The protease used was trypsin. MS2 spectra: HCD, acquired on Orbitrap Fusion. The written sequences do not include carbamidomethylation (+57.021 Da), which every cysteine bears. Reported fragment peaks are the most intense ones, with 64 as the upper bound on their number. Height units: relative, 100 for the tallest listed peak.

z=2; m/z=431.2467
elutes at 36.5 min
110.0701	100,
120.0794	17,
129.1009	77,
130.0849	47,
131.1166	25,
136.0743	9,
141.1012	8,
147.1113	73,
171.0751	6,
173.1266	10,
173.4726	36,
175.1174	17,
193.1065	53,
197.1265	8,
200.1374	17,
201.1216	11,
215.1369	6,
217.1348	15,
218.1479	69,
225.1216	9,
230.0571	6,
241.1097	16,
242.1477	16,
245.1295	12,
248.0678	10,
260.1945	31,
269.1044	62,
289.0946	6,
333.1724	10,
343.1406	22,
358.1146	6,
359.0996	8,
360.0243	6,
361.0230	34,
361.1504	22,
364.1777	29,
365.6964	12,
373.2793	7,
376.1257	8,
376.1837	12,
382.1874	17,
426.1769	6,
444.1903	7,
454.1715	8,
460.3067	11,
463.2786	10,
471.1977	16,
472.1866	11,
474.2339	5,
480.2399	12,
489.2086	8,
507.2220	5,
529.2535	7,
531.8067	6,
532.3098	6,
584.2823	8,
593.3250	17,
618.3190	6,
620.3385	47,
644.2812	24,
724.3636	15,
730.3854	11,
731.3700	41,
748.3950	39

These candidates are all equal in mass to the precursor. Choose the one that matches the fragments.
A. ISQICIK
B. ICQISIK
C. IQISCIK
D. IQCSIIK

D. Looking at matched b and y ions, we get 4 for A, 4 for B, 5 for C and 8 for D.

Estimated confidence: 99%
Annotated peaks: {"y1": 147.1113, "y2": 260.1945, "y3": 373.2793, "y4": 460.3067, "y5": 620.3385, "y6": 748.3950, "b2": 242.1477, "b4": 489.2086, "y1-H2O": 129.1009, "y1-NH3": 130.0849, "y6-H2O": 730.3854, "y6-NH3": 731.3700, "y6-H2O²⁺": 365.6964, "b2-NH3": 225.1216, "b4-H2O": 471.1977, "b4-NH3": 472.1866, "b5-H2O": 584.2823, "int(CSI-H2O)": 343.1406, "int(QCS-H2O)": 358.1146, "int(CSI)": 361.1504, "int(QCS)": 376.1257, "int(CSII)": 474.2339}
Apparently also in the isolation window: HMLFDAK (2+), giving y2 218.1479, b2 269.1044, y3 333.1724, b3 382.1874, y4 480.2399, b4 529.2535, y5 593.3250, b5 644.2812, y6 724.3636